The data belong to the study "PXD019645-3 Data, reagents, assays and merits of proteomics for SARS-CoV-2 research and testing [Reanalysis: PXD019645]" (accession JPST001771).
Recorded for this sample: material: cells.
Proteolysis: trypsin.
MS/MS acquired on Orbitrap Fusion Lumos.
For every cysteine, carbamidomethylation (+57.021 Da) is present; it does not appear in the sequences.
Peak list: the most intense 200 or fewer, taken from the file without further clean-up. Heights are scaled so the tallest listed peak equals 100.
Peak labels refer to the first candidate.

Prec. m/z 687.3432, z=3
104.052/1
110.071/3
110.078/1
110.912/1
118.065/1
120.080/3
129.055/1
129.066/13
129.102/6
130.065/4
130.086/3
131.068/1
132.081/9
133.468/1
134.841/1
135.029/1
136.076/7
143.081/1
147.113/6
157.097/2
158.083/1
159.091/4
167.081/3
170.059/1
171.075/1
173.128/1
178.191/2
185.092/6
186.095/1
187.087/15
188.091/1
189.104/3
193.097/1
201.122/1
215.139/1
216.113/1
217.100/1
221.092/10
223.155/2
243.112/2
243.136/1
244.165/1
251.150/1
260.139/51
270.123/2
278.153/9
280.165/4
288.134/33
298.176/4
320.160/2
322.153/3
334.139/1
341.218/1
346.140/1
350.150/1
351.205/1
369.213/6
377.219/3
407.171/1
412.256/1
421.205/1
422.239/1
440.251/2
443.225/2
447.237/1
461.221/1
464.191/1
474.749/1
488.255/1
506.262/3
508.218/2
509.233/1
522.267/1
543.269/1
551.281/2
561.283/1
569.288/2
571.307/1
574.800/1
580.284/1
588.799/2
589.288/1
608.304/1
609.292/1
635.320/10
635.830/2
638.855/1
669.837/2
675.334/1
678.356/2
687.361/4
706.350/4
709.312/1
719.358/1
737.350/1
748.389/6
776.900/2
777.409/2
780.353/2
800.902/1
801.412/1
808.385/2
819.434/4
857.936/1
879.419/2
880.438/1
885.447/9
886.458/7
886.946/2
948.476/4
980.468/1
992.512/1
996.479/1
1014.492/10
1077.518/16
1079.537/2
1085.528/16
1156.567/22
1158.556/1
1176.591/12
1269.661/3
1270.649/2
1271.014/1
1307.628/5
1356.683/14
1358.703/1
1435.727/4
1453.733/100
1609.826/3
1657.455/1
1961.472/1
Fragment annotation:
y1 147.11
y2 278.15
y3 377.22
y4 506.26
y6 748.39
y7 885.45
y7++ 443.23
y8 1014.49
y9 1085.53
y9++ 543.27
y10 1156.57
y11 1269.66
y12 1356.68
y13 1453.73
y14++ 776.90
y15 1609.83
y16++ 886.95
b2 288.13
b4 508.22
y1-H2O 129.10
y1-NH3 130.09
y4-H2O 488.26
y8-H2O 996.48
y12-H2O++ 669.84
y13-H2O 1435.73
b2-H2O 270.12
a2 260.14
int(AA) 143.08
int(GV) 157.10
int(PS-H2O) 167.08
int(SL-CO) 173.13
int(PS) 185.09
int(YG-CO) 193.10
int(SL) 201.12
int(LE-CO) 215.14
int(YG) 221.09
int(HL-CO) 223.16
int(LE) 243.14
int(HL) 251.15
int(PSL-H2O) 280.17
int(PSL) 298.18
int(YGV) 320.16
int(WY-CO) 322.15
int(WY) 350.15
int(PSLA) 369.21
int(WYG) 407.17
int(PSLAA) 440.25
int(EHLE) 509.23
int(PSLAAE) 569.29
imm M 104.05
imm H 110.07
imm Y 136.08
imm W 159.09
int(PS) M+1 186.10
y14++ M+1 777.41
y7 M+1 886.46
Candidate peptides:
1. TWYGVPSLAAEHLEEVMK - very high
Modifications: none
Elemental formula: C94H142N22O28S
Calculated monoisotopic mass: 2059.0085 Da
Precursor mass error: -0.3 ppm
Intensity explained: 70%
Observed mass: 2059.008 Da
Order not fixed by the main ion series: T1-W2, L13-E14